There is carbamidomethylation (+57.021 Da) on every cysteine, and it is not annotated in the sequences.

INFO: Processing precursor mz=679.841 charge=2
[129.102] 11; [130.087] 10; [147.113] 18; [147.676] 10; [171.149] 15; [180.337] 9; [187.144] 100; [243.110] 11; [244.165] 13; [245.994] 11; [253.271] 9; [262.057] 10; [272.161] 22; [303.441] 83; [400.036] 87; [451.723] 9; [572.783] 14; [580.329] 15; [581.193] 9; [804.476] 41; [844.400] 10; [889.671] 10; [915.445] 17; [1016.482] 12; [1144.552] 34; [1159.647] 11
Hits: {"TLGATAGHDAMSVK": "90%"}
Monoisotopic mass: 1357.6660 Da; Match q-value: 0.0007; From protein: Uncharacterized protein, isoform A (Dvir\GJ18881, B4M1B9); Location: 1303-1316; Taxon: Drosophila virilis; Residues the ladder does not order: T1-L2, G7-V13
Identified fragments:
ion	m/z
y1-H2O	129.102
y1-NH3	130.087
y1	147.113
a2	187.144
a3	244.165
b3	272.161
y12 2+	572.783
y8	844.400
y9	915.445
y10	1016.482
y12	1144.552

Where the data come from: Sample source (organism): Drosophila virilis. The study asks how the dosage compensation complex selects X-chromosome binding sites in Drosophila virilis compared with D. melanogaster. FLAG-tagged virilis MSL2 was affinity-purified and its interacting proteins identified by label-free mass spectrometry against FLAG-only control pull-downs, with 4 biological replicates each. Sample details: treatment: FLAG pull-down of MSL2vir-FLAG; extract: anti-FLAG affinity purification, on-bead tryptic digest. Digested with trypsin. Run on Q Exactive HF, fragmented with HCD.